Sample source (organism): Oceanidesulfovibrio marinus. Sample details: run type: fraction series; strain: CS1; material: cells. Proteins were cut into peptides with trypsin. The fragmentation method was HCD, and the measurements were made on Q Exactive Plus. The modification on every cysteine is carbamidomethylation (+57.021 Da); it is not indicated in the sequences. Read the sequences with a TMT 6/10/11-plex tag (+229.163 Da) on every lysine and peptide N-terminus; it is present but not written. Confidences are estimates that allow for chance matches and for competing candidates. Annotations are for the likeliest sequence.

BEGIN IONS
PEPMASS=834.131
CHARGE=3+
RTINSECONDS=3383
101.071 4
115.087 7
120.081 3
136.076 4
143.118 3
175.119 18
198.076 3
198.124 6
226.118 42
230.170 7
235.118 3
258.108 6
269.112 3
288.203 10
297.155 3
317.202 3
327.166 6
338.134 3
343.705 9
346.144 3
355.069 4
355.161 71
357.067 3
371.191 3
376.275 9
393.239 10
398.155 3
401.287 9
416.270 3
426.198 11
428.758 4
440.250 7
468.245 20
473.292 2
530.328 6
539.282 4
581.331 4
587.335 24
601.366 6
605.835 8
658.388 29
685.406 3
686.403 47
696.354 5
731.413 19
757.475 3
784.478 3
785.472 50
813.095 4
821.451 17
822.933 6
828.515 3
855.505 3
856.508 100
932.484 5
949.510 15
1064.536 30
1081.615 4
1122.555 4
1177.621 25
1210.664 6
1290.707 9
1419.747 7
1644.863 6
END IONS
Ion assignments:
mz,ion
175.119,y1
288.203,y2
401.287,y3
530.328,y4
601.366,y5
658.388,y6
821.451,y7
949.510,y8
1064.536,y9
1177.621,y10
1290.707,y11
1419.747,y12
1644.863,y14
822.933,y14^2
317.202,b1
416.270,b2
473.292,b3
587.335,b4
686.403,b5
785.472,b6
856.508,b7
1081.615,b9
1210.664,b10
932.484,y8-NH3
757.475,a6
828.515,a7
198.124,int(PQ-CO)
226.118,int(PQ)
258.108,int(QE)
297.155,int(APQ)
355.161,int(PQE)
371.191,int(QEI)
426.198,int(APQE)
468.245,int(PQEI)
581.331,int(PQEII)
696.354,int(PQEIID)
101.071,Imm-Q
136.076,Imm-Y
230.170,whole tag
Candidate sequences:
  SVGNVVAPQEIIDQYGAEILR - highly likely
Mods: only the fixed ones
Elemental formula: C108[13C]4H183N28[15N]O35
Bond coverage: 19 of 20
Observed mass: 2499.371 Da
Residues the ladder does not order: P8-Q9